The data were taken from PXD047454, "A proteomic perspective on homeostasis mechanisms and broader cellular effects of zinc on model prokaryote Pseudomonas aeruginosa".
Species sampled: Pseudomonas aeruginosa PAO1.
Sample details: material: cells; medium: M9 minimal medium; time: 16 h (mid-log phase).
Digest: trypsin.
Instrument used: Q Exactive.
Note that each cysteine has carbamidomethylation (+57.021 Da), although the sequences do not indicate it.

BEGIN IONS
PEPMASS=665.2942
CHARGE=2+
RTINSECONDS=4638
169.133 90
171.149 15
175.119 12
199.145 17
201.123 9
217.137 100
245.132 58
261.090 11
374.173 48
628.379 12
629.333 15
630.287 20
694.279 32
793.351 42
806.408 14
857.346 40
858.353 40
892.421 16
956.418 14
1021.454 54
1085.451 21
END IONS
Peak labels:
* 175.119 = y1 +R
* 694.279 = y6
* 857.346 = y7 +Y
* 956.418 = y8 +V
* 1085.451 = y9 +E
* 245.132 = b2 +LM
* 374.173 = b3 +E
* 630.287 = y6-CH4SO
* 793.351 = y7-CH4SO
* 1021.454 = y9-CH4SO
* 217.137 = a2
* 261.090 = internal-ME
* 858.353 = y7 isotope
Candidate: LMEVYAEM[Oxidation]GDR
Estimated confidence: very high
Modified residues: oxidation on M8
Monoisotopic mass: 1328.5741 Da
Organism: Pseudomonas aeruginosa
Order taken from the database: L1-M2, A6-D10